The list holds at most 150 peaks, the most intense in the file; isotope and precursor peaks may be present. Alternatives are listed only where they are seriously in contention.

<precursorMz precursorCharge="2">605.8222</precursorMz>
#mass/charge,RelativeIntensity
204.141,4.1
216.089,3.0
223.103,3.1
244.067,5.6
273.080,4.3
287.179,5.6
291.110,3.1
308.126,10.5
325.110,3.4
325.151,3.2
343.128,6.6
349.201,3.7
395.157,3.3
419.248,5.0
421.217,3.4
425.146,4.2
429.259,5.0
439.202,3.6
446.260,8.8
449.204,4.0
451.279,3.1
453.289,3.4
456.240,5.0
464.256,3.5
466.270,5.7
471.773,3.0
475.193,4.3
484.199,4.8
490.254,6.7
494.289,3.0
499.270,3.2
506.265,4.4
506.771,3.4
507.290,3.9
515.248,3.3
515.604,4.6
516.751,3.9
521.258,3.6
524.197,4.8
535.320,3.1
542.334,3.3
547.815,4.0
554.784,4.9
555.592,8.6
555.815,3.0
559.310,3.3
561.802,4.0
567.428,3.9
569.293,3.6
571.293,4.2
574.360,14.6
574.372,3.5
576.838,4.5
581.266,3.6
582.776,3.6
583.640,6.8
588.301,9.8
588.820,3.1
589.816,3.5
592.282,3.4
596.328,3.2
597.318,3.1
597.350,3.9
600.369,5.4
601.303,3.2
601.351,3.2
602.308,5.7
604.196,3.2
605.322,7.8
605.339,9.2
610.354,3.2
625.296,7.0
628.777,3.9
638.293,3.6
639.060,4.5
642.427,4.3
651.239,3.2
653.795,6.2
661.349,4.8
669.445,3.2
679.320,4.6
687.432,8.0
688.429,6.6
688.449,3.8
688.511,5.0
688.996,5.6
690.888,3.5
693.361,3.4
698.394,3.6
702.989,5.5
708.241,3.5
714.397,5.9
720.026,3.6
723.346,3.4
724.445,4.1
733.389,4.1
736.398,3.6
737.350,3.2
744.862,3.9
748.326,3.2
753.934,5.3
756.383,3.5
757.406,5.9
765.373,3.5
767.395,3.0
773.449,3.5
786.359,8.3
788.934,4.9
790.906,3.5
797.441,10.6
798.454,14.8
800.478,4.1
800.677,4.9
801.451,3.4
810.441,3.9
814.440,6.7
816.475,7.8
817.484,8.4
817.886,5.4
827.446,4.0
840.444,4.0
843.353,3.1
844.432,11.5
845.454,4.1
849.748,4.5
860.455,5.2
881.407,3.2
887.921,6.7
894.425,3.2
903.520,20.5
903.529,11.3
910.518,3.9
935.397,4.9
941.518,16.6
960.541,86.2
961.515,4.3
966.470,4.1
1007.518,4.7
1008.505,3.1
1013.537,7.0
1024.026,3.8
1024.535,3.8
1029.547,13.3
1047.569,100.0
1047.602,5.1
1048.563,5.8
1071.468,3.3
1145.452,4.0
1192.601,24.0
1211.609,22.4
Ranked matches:
1. YSGSELKLEGK (almost certain)
Matched intensity: 32%
Bonds covered: 8 of 10
Protein's organism: Chryseobacterium nematophagum
Interpreted peaks:
| m/z | ion |
|---|---|
| 308.126 | b3 |
| 395.157 | b4 |
| 446.260 | y4 |
| 471.773 | y9-H2O²⁺ |
| 524.197 | b5 |
| 574.360 | y5 |
| 597.318 | parent-NH3²⁺ |
| 687.432 | y6 |
| 688.429 | y6+i |
| 765.373 | b7 |
| 816.475 | y7 |
| 860.455 | b8-H2O |
| 903.520 | y8 |
| 960.541 | y9 |
| 1007.518 | b9 |
| 1029.547 | y10-H2O |
| 1047.569 | y10 |
| 1048.563 | y10+i |

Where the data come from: The sample derives from Chryseobacterium nematophagum. Conditions of this sample: material: culture supernatant (secreted proteins); time: overnight culture; extract: TCA precipitation. Proteolysis: trypsin. What were the spectra measured on? timsTOF HT.